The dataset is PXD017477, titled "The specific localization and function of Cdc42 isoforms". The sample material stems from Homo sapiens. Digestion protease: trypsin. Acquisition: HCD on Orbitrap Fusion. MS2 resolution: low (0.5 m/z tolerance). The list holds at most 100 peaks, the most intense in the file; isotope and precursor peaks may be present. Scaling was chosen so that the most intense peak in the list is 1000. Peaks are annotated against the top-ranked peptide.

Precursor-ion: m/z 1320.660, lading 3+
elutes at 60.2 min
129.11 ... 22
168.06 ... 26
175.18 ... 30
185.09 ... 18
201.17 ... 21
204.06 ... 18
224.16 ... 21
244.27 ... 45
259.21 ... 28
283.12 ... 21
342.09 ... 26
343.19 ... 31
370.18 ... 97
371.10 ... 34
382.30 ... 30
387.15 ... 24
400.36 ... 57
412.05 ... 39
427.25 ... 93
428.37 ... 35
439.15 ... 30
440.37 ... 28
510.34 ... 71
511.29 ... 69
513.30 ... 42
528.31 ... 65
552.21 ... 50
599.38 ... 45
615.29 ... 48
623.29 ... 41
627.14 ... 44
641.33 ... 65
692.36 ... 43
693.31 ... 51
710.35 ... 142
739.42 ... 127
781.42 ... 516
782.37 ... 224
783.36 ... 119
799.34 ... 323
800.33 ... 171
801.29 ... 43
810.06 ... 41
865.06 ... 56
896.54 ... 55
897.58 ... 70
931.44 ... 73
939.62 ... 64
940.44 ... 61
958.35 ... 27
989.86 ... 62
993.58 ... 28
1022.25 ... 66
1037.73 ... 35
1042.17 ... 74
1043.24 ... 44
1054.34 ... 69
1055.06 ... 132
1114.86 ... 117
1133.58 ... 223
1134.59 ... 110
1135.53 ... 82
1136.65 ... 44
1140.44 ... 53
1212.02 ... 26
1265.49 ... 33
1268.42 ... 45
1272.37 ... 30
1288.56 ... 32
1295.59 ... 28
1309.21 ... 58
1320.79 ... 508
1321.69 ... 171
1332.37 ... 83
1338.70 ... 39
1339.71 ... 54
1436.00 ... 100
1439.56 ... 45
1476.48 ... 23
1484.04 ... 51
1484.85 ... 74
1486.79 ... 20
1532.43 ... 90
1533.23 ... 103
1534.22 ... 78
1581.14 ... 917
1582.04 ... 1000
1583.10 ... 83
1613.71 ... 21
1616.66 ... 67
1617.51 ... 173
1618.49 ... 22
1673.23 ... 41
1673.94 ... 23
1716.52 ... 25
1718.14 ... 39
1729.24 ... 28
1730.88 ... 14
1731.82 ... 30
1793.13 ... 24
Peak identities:
- 175.18: y1
- 343.19: b4
- 370.18: y6(2+)
- 513.30: y4
- 528.31: b6
- 615.29: b7
- 710.35: b8-H2O
- 739.42: y6
- 781.42: b9-H2O
- 799.34: b9
- 800.33: b9+i
- 896.54: b10
- 897.58: y8
- 993.58: b11
- 1114.86: y22(2+)
- 1140.44: y10
- 1436.00: y27(2+)
- 1532.43: b31(2+)
- 1533.23: y29(2+)
- 1581.14: y30(2+)
- 1731.82: b17
Shortlist:
1) TGPSGQSLAPPPPPYRQPPGVPN[+0.9840]GPSSPTNESAPELPQR - 55%
2) TGPSGQSLAPPPPPYRQ[+0.9840]PPGVPNGPSSPTNESAPELPQR - 5%
3) another sequence or form - 40%
Precursor neutral mass: 3958.958 Da